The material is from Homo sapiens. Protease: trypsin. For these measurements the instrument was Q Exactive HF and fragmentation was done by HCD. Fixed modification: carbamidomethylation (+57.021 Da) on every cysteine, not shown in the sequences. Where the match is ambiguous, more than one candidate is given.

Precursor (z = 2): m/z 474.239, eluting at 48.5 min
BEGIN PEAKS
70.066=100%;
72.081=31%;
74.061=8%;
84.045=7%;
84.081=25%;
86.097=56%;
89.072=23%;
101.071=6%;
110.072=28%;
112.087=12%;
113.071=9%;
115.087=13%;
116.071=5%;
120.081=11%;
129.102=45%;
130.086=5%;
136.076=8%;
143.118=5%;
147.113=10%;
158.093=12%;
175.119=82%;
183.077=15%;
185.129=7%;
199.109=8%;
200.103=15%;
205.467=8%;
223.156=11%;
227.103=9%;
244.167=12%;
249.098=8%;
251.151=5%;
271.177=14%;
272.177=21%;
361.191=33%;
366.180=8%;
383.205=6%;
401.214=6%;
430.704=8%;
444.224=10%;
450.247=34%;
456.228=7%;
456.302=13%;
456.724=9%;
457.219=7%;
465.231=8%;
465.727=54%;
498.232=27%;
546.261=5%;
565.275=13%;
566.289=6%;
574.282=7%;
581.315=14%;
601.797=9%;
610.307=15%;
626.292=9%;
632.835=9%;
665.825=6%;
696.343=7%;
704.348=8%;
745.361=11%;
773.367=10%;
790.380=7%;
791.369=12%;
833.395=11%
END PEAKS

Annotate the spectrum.
175.119	y1 +R
450.247	y3 +QF
565.275	y4 +D
361.191	y5^2+ +R
227.103	b2 +PE
383.205	b3 +R
498.232	b4 +D
626.292	b5 +Q
773.367	b6 +F
158.093	y1-17
704.348	y5-17
833.395	y6-17
366.180	b3-17
199.109	a2
745.361	a6
465.231	p-18^2+
465.727	p-17^2+
70.066	imm. P
84.045	imm. E-18
101.071	imm. Q
112.087	imm. R-17
120.081	imm. F

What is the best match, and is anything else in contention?
PERDQFR
Conf.: highly likely, 95%

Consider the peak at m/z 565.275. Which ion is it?
You are looking at y4 at m/z 565.275, which corresponds to the last 4 residues (DQFR), charge 1+.

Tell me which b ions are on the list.
b2, b3, b4, b5 and b6.

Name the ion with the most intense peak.
The ion imm. P accounts for m/z 70.066: the immonium ion of proline.